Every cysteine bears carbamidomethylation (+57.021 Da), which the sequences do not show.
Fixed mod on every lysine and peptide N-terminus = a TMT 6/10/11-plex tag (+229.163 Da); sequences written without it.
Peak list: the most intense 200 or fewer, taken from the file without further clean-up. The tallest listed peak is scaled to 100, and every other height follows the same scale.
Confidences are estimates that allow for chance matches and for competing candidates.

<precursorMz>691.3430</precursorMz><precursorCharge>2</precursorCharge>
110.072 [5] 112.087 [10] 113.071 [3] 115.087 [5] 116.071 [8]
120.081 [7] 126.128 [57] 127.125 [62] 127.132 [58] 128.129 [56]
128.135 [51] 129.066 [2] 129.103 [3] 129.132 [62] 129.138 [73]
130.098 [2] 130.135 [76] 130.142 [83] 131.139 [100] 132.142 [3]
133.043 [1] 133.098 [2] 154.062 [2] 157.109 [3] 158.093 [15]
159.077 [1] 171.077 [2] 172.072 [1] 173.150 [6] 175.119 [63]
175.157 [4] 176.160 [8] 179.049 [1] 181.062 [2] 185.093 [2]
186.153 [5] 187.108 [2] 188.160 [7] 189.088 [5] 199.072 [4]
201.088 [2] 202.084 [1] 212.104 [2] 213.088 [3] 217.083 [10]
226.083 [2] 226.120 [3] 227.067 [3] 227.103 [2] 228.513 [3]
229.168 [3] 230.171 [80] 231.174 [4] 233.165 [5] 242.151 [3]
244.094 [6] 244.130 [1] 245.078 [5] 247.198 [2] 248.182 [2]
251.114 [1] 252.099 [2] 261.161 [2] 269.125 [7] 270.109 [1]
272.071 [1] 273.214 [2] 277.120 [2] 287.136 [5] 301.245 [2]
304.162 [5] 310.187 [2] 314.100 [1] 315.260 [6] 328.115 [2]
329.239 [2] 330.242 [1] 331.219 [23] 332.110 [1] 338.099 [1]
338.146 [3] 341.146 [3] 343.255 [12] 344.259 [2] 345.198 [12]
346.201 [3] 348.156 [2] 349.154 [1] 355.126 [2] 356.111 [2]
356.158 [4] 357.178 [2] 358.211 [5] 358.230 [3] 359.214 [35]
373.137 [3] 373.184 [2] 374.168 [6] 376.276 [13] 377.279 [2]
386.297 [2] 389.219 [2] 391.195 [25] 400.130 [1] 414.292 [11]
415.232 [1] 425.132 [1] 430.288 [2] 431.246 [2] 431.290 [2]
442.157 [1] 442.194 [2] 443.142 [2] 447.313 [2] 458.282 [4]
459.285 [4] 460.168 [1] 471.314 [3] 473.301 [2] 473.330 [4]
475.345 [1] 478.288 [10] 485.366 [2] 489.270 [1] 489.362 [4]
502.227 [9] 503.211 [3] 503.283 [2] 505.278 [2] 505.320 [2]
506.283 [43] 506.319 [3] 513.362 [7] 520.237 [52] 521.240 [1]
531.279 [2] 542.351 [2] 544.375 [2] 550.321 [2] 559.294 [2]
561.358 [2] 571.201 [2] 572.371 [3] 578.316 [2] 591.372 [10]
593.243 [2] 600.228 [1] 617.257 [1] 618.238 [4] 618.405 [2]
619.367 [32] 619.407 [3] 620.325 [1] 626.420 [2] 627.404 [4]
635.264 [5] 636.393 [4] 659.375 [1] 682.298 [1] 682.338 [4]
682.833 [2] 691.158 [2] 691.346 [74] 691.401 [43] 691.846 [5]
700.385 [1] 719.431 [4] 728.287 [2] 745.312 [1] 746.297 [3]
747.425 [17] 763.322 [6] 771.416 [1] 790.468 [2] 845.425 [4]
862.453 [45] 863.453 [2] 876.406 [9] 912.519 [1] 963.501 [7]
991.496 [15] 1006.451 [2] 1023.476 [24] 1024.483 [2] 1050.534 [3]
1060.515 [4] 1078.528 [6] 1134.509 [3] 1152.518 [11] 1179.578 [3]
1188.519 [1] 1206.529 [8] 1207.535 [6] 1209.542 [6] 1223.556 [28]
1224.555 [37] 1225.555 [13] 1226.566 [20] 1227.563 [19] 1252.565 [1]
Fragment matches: 175.119 = y1 | 304.162 = y2 | 391.195 = y3 | 520.237 = y4 | 635.264 = y5 | 763.322 = y6 | 876.406 = y7 | 1023.476 = y8 | 359.214 = b1 | 506.283 = b2 | 619.367 = b3 | 747.425 = b4 | 862.453 = b5 | 991.496 = b6 | 1078.528 = b7 | 157.109 = y1-H2O | 158.093 = y1-NH3 | 287.136 = y2-NH3 | 373.184 = y3-H2O | 374.168 = y3-NH3 | 502.227 = y4-H2O | 503.211 = y4-NH3 | 617.257 = y5-H2O | 618.238 = y5-NH3 | 745.312 = y6-H2O | 746.297 = y6-NH3 | 1006.451 = y8-NH3 | 845.425 = b5-NH3 | 1060.515 = b7-H2O | 331.219 = a1 | 478.288 = a2 | 591.372 = a3 | 719.431 = a4 | 963.501 = a6 | 1050.534 = a7 | 682.338 = p-H2O^2+ | 691.346 = p^2+ | 189.088 = internal ES-CO | 199.072 = internal ES-H2O | 217.083 = internal ES | 227.067 = internal DE-H2O | 233.165 = internal FL-CO | 242.151 = internal LQ | 244.094 = internal QD | 245.078 = internal DE | 261.161 = internal FL | 314.100 = internal DES-H2O | 332.110 = internal DES | 355.126 = internal QDE-H2O | 357.178 = internal LQD | 373.137 = internal QDE | 389.219 = internal FLQ | 460.168 = internal QDES | 112.087 = imm. R-NH3 | 120.081 = imm. F | 230.171 = cleaved tag | 126.128 = tag reporter | 127.125 = tag reporter | 127.132 = tag reporter | 128.129 = tag reporter | 128.135 = tag reporter | 129.132 = tag reporter | 129.138 = tag reporter | 130.135 = tag reporter | 130.142 = tag reporter | 131.139 = tag reporter | 132.142 = tag reporter isotope | 231.174 = cleaved tag isotope | 521.240 = y4 isotope | 691.846 = p^2+ isotope | 863.453 = b5 isotope | 1024.483 = y8 isotope
Rank 1: EFLQDESER (99%)
PTMs: only the fixed ones; Cleavages seen: 8 of 8; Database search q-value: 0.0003; Neutral mass: 1380.671 Da; Order not shown by the fragments: none

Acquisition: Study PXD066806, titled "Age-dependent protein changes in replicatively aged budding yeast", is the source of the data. The analysed material came from Saccharomyces cerevisiae. Experimental condition: strain: BY4743 (diploid); material: isolated nuclei. Protein cleavage by trypsin. Instrument of acquisition: Q Exactive.